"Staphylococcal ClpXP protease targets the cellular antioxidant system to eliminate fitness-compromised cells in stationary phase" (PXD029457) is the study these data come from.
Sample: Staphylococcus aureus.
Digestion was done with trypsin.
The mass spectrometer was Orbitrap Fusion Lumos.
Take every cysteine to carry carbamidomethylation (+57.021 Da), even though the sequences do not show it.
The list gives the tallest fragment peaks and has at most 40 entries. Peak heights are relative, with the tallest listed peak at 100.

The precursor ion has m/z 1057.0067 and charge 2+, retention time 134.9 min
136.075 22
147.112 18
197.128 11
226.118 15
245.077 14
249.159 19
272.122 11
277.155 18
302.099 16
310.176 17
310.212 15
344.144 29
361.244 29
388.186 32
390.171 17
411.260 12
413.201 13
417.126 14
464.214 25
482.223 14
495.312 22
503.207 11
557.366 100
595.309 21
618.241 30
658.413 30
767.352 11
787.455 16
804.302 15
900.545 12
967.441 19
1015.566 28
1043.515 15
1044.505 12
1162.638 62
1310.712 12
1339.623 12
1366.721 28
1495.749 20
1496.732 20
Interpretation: (-17.03)-QYLDDEGFFDIETPVLTK
Reliability: secure, 99%
Mods: cyclisation to pyroglutamate on the N-terminus
Elemental formula: C98H141N19O33
Theoretical neutral mass: 2111.9939 Da
Share of listed intensity explained: 70%
Cleavages seen: 13 of 17
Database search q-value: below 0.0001
Protein match: Aspartate--tRNA ligase (aspS, P67014)
Residues: 156-173
Species: Staphylococcus aureus
Measured neutral mass: 2111.999 Da
Residues the ladder does not order: Q1-L3, P14-V15, L16-T17
Identified fragments: 147.112: y1, 361.244: y3, 557.366: y5, 658.413: y6, 787.455: y7, 900.545: y8, 1015.566: y9, 1162.638: y10, 1366.721: y12, 1495.749: y13, 388.186: b3, 503.207: b4, 618.241: b5, 804.302: b7, 197.128: PV internal, 245.077: DE internal, 249.159: YL-CO internal, 277.155: YL internal, 302.099: DEG internal, 310.212: PVL internal, 344.144: LDD internal, 411.260: TPVL internal, 417.126: DDEG internal, 136.075: immonium Y